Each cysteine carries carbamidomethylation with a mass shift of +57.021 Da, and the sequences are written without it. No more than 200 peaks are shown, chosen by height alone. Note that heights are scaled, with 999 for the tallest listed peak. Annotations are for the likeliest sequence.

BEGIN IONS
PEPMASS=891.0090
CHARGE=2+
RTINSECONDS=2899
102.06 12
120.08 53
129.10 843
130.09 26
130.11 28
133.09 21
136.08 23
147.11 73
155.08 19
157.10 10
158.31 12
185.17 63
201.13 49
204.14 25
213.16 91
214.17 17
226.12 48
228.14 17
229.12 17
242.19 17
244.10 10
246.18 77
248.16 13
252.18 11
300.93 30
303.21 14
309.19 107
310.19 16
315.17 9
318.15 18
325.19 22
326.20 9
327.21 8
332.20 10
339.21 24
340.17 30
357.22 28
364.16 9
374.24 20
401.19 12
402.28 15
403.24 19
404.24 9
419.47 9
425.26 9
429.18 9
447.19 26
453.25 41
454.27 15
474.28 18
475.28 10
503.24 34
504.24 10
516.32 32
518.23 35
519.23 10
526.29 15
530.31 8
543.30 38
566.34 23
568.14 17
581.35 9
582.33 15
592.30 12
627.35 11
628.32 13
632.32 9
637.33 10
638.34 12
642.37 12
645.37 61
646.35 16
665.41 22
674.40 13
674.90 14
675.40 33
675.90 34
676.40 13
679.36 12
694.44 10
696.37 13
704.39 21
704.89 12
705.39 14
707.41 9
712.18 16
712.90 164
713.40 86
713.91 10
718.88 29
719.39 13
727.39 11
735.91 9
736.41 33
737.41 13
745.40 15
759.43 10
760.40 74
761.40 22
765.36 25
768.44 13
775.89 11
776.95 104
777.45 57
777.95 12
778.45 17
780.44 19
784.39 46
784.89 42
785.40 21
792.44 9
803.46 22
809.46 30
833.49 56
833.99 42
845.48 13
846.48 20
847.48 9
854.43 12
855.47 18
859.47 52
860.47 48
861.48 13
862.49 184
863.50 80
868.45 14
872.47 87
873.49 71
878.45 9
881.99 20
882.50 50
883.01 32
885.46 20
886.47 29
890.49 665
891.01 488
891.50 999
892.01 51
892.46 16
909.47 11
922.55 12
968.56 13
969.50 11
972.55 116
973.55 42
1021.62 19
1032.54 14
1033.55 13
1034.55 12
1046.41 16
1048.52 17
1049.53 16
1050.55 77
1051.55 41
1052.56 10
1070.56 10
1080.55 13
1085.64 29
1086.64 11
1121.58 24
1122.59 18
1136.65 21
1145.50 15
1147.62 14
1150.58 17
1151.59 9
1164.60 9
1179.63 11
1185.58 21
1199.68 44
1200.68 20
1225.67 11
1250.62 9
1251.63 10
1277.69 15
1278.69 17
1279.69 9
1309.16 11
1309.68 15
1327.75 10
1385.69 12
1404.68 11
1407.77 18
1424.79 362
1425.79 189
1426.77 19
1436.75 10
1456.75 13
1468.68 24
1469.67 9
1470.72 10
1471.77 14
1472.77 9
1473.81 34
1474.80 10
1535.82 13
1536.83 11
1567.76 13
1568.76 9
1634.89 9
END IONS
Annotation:
y(1)+ +K: 147.11
y(2)+ +V: 246.18
y(4)+ +GV: 402.28
y(5)+ +N: 516.32
y(6)+ +E: 645.37
y(7)+ +D: 760.40
y(8)+ +V: 859.47
y(9)+ +L: 972.55
y(10)+ +I: 1085.64
y(11)+ +N: 1199.68
y(12)+ +Q: 1327.75
y(13)+ +P: 1424.79
y(13)++: 712.90
y(14)++ +K: 776.95
y(15)++ +L: 833.49
b(2)+ +DL: 229.12
b(3)+ +K: 357.22
b(4)+ +P: 454.27
b(5)+ +Q: 582.33
b(6)+ +N: 696.37
b(7)+ +I: 809.46
b(8)+ +L: 922.55
b(9)+ +V: 1021.62
b(10)+ +D: 1136.65
b(13)+ +ENG: 1436.75
b(13)++: 718.88
b(14)+ +V: 1535.82
b(15)+ +V: 1634.89
y(1)-H2O+: 129.10
y(1)-NH3+: 130.09
y(6)-H2O+: 627.35
y(13)-NH3+: 1407.77
y(13)-NH3++: 704.39
y(14)-NH3++: 768.44
b(3)-H2O+: 339.21
b(7)-NH3+: 792.44
a(2)+: 201.13
p-H2O++: 881.99
p-NH3++: 882.50
p++: 891.01
internal-PQN: 340.17
internal-PQNI: 453.25
internal-PQNIL: 566.34
internal-PQNILV: 665.41
imm(E): 102.06
y(1)-H2O+ isotope: 130.11
y(13)-NH3++ isotope: 704.89
y(13)-NH3++ 2nd isotope: 705.39
y(13)++ isotope: 713.40
y(13)++ 2nd isotope: 713.91
y(7)+ isotope: 761.40
y(14)++ isotope: 777.45
y(14)++ 2nd isotope: 777.95
y(14)++ 3rd isotope: 778.45
y(15)++ isotope: 833.99
y(8)+ isotope: 860.47
y(8)+ 2nd isotope: 861.48
p++ isotope: 891.50
p++ 2nd isotope: 892.01
y(9)+ isotope: 973.55
y(10)+ isotope: 1086.64
y(11)+ isotope: 1200.68
y(13)+ isotope: 1425.79
b(14)+ isotope: 1536.83
Putative IDs: {"DLKPQNILVDENGVVK": "99%"}
Modifications: none
Calculated mass: 1779.9731 Da
Error: +17.1 ppm
Share of listed intensity explained: 58%
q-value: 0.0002

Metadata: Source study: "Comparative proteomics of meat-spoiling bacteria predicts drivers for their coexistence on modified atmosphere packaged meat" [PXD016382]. Sample details: material: bacterial cells; medium: meat simulation medium; time: exponential growth phase. Digestion: trypsin. Instrument = Q Exactive HF-X; fragmentation = HCD.